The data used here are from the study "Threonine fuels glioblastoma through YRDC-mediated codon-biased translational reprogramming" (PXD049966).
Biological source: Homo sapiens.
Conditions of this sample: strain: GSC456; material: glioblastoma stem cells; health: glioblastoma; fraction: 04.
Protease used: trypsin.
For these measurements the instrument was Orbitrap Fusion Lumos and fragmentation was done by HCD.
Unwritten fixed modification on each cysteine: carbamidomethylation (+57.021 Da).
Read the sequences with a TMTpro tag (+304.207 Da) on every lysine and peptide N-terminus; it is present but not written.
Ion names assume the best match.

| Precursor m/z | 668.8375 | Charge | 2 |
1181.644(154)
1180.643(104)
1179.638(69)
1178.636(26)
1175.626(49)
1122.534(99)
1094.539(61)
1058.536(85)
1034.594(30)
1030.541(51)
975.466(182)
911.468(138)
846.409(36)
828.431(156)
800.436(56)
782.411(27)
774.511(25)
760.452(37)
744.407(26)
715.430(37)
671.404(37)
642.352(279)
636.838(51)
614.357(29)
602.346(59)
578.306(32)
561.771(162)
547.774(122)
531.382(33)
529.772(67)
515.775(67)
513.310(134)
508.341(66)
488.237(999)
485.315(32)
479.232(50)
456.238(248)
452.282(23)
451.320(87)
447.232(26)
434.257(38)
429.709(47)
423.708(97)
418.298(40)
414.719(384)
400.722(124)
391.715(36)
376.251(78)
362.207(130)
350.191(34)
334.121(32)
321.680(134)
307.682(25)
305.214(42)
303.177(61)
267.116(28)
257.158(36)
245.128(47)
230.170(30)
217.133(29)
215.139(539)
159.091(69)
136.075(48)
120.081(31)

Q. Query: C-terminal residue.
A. Valine, written V.

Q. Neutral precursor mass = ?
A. 1335.660 Da, where the mass equals 2 times (m/z − 1.00728).

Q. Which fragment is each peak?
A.
215.139 y2 +PV
362.207 y3 +F
376.251 b1 +A
513.310 b2 +H
642.352 b3 +E
828.431 b4 +W
414.719 b4^2+
975.466 b5 +M[+15.9949]
488.237 b5^2+
1122.534 b6 +F
561.771 b6^2+
911.468 b5-CH4SO
479.232 b5-H2O^2+
1058.536 b6-CH4SO
485.315 a2
614.357 a3
800.436 a4
1094.539 a6
636.838 p-CH4SO^2+
217.133 internal FP-CO
245.128 internal FP
334.121 internal WM[+15.9949]
120.081 immonium F
159.091 immonium W
305.214 whole tag

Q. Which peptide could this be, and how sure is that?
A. AHEWM[+15.9949]FPV
ID confidence: 0.99

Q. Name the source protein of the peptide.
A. Branched-chain-amino-acid aminotransferase, mitochondrial (BCAT2, O15382), residues 385 to 392.

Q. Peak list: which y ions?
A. y2 and y3.

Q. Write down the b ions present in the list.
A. b1, b2, b3, b4, b5 and b6.

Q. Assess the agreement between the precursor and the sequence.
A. Compared with the calculated m/z (668.8376), the error amounts to -0.1 ppm.